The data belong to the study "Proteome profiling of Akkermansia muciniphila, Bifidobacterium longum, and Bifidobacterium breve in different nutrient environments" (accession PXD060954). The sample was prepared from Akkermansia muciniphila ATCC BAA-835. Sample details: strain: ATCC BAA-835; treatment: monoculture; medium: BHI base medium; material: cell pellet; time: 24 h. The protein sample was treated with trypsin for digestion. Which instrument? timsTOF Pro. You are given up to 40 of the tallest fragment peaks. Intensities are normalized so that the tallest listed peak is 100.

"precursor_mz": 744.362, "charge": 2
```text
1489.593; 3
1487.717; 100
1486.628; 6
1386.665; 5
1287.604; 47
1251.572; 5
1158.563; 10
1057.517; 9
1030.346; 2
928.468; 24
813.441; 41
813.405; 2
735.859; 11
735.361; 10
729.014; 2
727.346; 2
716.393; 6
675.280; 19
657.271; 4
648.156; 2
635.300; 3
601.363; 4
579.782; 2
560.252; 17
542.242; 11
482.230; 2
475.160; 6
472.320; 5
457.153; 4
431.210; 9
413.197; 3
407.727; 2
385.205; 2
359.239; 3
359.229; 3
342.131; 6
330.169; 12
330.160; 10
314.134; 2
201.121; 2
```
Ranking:
1. TVETEDPDEIIAR | firm, 99%
Calculated monoisotopic mass: 1486.7151 Da
Matched intensity: 87%
Bonds covered: 10 of 12
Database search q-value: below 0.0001
Protein: Transporter, hydrophobe/amphiphile efflux-1 (HAE1) family (Amuc_2042, B2UP81)
Position in protein: 1046-1058
Matched peaks:
parent: 1487.717
y11: 1287.604
y7: 813.441
y8: 928.468
b6: 675.280
b5: 560.252
b3: 330.169
parent-NH3²⁺: 735.859
b5-H2O: 542.242
parent-H2O²⁺: 735.361
y10: 1158.563
b4: 431.210
y9: 1057.517
y6: 716.393
y12: 1386.665
y4: 472.320
b6-H2O: 657.271
EDPD internal: 457.153
y5: 601.363
b4-H2O: 413.197
y3: 359.239
y11-H2O²⁺: 635.300
y10²⁺: 579.782
b2: 201.121